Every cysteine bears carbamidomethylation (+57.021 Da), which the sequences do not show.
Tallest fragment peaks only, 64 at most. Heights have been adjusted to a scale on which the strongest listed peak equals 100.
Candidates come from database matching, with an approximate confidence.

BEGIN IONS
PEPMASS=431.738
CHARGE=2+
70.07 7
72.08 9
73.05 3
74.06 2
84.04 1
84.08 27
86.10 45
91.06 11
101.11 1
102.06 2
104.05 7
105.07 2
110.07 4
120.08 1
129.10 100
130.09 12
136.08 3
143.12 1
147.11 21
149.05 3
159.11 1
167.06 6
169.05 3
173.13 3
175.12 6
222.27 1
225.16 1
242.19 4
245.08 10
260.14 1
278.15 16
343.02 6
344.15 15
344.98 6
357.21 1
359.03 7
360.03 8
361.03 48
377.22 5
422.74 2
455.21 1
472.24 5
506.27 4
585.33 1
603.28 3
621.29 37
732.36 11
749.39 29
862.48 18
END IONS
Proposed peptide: LKDEVMK
Chance of being right: 0.99
Close rivals: none found
Modified residues: none
Molecular formula: C37H67N9O12S
Calculated mass: 861.4630 Da
Intensity explained: 72%
Backbone bonds with an ion: 6 of 6
Source protein: Small ribosomal subunit protein uS5 (SMACR_07419, A0A8S8ZMB3)
Residues: 86-92
Species: Sordaria macrospora
Neutral mass: 861.461 Da
Fragment annotation: 147.11: y1, 278.15: y2, 377.22: y3, 506.27: y4, 621.29: y5, 749.39: y6, 242.19: b2, 357.21: b3, 129.10: y1-H2O, 130.09: y1-NH3, 260.14: y2-H2O, 603.28: y5-H2O, 732.36: y6-NH3, 225.16: b2-NH3, 862.48: parent, 344.15: internal DEV, 472.24: internal KDEV, 72.08: imm(V), 84.04: imm(E-H2O), 84.08: imm(K-NH3), 86.10: imm(L/I), 101.11: imm(K), 102.06: imm(E), 104.05: imm(M)

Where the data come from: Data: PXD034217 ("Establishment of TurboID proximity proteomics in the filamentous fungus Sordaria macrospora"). The sample material stems from Sordaria macrospora. Proteolysis was carried out with trypsin. The mass spectrometer used for acquisition was Q Exactive HF. Fragments with a clear isotope pattern were recalculated as singly charged ions.